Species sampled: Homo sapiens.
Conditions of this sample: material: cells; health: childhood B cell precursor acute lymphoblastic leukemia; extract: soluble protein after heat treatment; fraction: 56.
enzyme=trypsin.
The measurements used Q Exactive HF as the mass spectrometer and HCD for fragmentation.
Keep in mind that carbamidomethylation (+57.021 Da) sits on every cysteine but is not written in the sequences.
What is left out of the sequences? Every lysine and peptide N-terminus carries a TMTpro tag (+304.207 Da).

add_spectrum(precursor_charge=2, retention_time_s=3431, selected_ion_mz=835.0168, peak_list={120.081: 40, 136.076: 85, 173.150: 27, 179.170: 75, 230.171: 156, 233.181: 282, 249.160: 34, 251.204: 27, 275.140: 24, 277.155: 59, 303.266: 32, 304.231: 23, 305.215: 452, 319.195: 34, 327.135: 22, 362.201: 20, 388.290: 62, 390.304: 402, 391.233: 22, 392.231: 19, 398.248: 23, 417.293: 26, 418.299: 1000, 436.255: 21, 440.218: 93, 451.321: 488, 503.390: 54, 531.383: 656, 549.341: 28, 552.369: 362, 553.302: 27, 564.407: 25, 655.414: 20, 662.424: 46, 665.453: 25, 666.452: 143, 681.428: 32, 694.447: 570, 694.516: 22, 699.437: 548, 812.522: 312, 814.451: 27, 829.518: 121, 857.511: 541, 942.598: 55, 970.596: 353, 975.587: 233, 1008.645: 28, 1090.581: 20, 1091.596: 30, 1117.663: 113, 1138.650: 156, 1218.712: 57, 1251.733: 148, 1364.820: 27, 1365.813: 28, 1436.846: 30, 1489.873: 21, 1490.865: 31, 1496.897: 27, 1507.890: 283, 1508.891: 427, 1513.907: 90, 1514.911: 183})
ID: ILYYIFTK - secure
PTMs: only the fixed ones
Error: +2.6 ppm
Explained intensity: 76%
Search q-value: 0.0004
Taxon: Homo sapiens
Observed mass: 1668.019 Da
Residues whose order the peaks leave open: none
Interpreted peaks:
mz,ion
120.081,F immonium
136.076,Y immonium
249.160,int. LY-28
277.155,int. LY
305.215,whole tag
327.135,int. YY
390.304,a1
398.248,y4-17^2
418.299,b1
440.218,int. LYY
451.321,y1
503.390,a2
531.383,b2
552.369,y2
553.302,int. LYYI
666.452,a3
681.428,y3-18
694.447,b3
699.437,y3
812.522,y4
829.518,a4
857.511,b4
942.598,a5
970.596,b5
975.587,y5
1117.663,b6
1138.650,y6
1218.712,b7
1251.733,y7